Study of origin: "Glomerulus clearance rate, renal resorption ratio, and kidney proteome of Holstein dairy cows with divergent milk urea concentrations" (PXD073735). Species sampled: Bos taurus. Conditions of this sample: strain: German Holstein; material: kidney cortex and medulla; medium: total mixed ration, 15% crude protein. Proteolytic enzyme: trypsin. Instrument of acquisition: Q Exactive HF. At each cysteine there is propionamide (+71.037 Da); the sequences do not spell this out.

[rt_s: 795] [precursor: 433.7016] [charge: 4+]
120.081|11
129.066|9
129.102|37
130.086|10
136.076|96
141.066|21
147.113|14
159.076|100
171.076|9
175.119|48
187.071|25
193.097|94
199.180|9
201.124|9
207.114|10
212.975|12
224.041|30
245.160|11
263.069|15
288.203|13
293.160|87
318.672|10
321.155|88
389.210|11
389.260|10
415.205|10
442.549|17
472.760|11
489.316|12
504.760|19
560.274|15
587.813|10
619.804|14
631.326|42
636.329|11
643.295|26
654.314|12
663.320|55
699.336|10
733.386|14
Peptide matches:
1. DAGYSTEM(ox)KEDSVKR, probability 99%
Mods: oxidation on M8 | Theoretical neutral mass: 1730.7781 Da | Intensity explained: 47% | Source protein: Mitochondrial enolase superfamily member 1 (ENOSF1, Q2KIA9) | Organism: Bos taurus | Measured neutral mass: 1730.777 Da | Residues the ladder does not order: D1-A2, G3-Y4, T6-E7, M8-K9, E10-D11, S12-K14
Assigned peaks: int AG (129.066); immonium Y (136.076); a2 (159.076); y1 (175.119); b2 (187.071); y4 2+ (245.160); y11 3+ (442.549); y8-CH4SO 2+ (472.760); y4 (489.316); y8 2+ (504.760); y9-H2O 2+ (560.274); y10 2+ (619.804); y11-CH4SO 2+ (631.326); y11-H2O 2+ (654.314); y11 2+ (663.320); y6 (733.386)